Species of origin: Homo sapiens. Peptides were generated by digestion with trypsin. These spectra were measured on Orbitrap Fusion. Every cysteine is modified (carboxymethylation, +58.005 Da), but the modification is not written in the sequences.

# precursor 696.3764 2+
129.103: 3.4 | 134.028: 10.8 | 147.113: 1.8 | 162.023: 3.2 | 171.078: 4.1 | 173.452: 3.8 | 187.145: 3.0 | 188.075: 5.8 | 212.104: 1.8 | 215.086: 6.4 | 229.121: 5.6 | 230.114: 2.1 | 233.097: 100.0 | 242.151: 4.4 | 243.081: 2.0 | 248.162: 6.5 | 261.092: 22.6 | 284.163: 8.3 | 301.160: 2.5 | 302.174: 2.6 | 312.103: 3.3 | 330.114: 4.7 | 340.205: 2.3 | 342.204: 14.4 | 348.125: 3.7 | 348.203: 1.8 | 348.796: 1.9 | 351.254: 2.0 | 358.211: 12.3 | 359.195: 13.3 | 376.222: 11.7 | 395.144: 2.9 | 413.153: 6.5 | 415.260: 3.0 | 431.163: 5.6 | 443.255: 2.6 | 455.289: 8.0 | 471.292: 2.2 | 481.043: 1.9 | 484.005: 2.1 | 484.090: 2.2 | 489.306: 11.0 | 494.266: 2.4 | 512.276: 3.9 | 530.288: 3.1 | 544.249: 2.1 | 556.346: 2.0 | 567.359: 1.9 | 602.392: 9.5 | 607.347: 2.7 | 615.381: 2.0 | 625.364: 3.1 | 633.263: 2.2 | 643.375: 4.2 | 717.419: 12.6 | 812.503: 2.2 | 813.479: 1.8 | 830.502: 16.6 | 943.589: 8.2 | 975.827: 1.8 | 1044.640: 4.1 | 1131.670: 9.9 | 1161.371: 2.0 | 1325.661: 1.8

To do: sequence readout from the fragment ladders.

Taking the precursor at m/z 696.3764 with its charge of 2+, we get a neutral mass of 1390.738 Da.

Reading the y ions from the C-terminus, with water plus a proton (19.018) as the start:
y1 147.113: +128.095 = K
y2 248.162: +101.049 = T
y3 376.222: +128.060 = Q
y4 489.306: +113.084 = L/I
y5 602.392: +113.086 = L/I
y6 717.419: +115.027 = D
y7 830.502: +113.083 = L/I
y8 943.589: +113.087 = L/I
y9 1044.640: +101.051 = T
y10 1131.670: +87.030 = S
Going from the last y ion to the whole peptide (MH+): 260.08 = a gap (could be C(+58.01) + V, or E + M, in either order)

The b series goes from the N-terminus, and its starting value is a proton (1.007):
b2 261.092: +260.085 = a gap (could be C(+58.01) + V, or E + M, in either order)
b3 348.125: +87.033 = S

That gives {260.085}STLLDLLQTK; these steps do not settle the rest. Each L may be isoleucine.

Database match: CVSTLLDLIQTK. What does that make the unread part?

The gap of 260.085 is C(+58.01)V, calculated 260.083.
Peptide mass: 1390.738 Da (calculated).

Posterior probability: 99%
Assigned peaks: y1-H2O (129.103); a1 (134.028); y1 (147.113); int(QT-H2O) (212.104); int(LD) (229.121); int(QT) (230.114); a2 (233.097); int(IQ) (242.151); b2-H2O (243.081); y2 (248.162); b2 (261.092); int(STL-H2O) (284.163); int(STL) (302.174); b3-H2O (330.114); int(LLD) (342.204); b3 (348.125); y3-H2O (358.211); y3-NH3 (359.195); y3 (376.222); int(STLL) (415.260); b4-H2O (431.163); int(TLLD) (443.255); int(LLDL) (455.289); y4-H2O (471.292); y4 (489.306); b5-H2O (544.249); y5 (602.392); y6 (717.419); y7-NH3 (813.479); y7 (830.502); y8 (943.589); y9 (1044.640); y10 (1131.670)